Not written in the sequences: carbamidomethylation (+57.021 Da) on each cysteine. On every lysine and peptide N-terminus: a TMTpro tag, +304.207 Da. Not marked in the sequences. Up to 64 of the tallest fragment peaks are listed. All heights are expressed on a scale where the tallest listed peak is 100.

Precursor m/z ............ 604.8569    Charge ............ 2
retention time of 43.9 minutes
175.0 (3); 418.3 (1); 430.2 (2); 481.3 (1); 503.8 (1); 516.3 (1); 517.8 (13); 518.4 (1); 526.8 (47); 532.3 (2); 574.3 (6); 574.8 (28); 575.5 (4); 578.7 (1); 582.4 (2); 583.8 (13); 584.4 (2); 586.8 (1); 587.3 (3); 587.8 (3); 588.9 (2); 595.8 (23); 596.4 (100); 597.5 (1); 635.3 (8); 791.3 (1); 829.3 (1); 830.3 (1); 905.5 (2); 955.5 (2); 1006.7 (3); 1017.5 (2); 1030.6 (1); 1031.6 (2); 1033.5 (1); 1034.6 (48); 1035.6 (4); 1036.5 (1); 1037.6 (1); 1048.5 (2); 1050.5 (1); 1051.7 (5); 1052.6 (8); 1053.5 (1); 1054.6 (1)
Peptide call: LRPYAER, probability 0.90
Modifications: only the fixed ones; Calculated monoisotopic mass: 1207.6998 Da; Share of listed intensity explained: 31%; Cleavages seen: 2 of 6; Organism: Streptomyces formicae; Precursor neutral mass: 1207.699 Da; Residues the ladder does not order: L1-R2, P3-E6
Interpreted peaks: 175.0 [y1+] | 635.3 [y5+] | 574.3 [b2+] | 1034.6 [b6+] | 517.8 [b6++] | 1017.5 [b6-NH3+] | 1006.7 [a6+] | 595.8 [parent-H2O++] | 1035.6 [b6+ isotope]

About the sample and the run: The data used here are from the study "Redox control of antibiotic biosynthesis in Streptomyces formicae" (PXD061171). The sample was prepared from Streptomyces formicae. Experimental condition: material: whole-cell biomass; medium: SFM agar; time: 5 days growth. Protein digestion was performed with trypsin. Spectra from Orbitrap Eclipse, fragmentation method CID. MS2 resolution: low (0.5 m/z tolerance).